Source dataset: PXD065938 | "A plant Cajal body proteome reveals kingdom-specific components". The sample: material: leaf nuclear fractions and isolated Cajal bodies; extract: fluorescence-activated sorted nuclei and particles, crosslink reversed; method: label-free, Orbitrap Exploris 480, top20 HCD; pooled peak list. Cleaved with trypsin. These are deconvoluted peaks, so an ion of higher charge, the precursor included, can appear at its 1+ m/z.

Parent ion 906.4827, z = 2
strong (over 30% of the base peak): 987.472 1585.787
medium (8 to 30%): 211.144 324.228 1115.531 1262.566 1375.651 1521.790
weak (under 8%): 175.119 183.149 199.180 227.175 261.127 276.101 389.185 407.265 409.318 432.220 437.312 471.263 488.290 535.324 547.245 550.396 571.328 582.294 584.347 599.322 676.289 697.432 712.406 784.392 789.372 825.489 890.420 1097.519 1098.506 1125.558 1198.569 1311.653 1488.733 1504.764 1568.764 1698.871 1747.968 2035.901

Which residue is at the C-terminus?
R, that is, arginine.

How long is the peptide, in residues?
Number of residues: 15.

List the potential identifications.
ILPLLM[Oxidation]QPTLEDQER
Confidence in the match: confident, 99%
Alternative assignments: none

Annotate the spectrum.
1585.79 y13 | 987.47 y8 | 1262.57 y10 | 1521.79 y13-CH4SO | 1115.53 y9 | 1375.65 y11 | 324.23 b3 | 211.14 int. LP | 599.32 int. PLLM[Oxidation]Q | 1568.76 y13-NH3 | 1698.87 y14 | 1198.57 y10-CH4SO | 471.26 int. PLLM[Oxidation] | 199.18 a2 | 183.15 int. LP-CO | 1098.51 y9-NH3 | 437.31 b4 | 227.18 b2 | 1311.65 y11-CH4SO | 432.22 y3 | 1488.73 y12 | 676.29 y5 | 547.25 y4 | 175.12 y1 | 890.42 y7 | 825.49 b7 | 550.40 b5 | 389.19 int. LM[Oxidation]Q | 261.13 int. LM[Oxidation] | 784.39 y13-H2O²⁺ | 1097.52 y9-H2O | 697.43 b6 | 789.37 y6 | 409.32 a4 | 276.10 int. M[Oxidation]Q

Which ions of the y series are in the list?
y1, y3, y4, y5, y6, y7, y8, y9, y10, y11, y12, y13 and y14.

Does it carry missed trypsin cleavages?
Zero.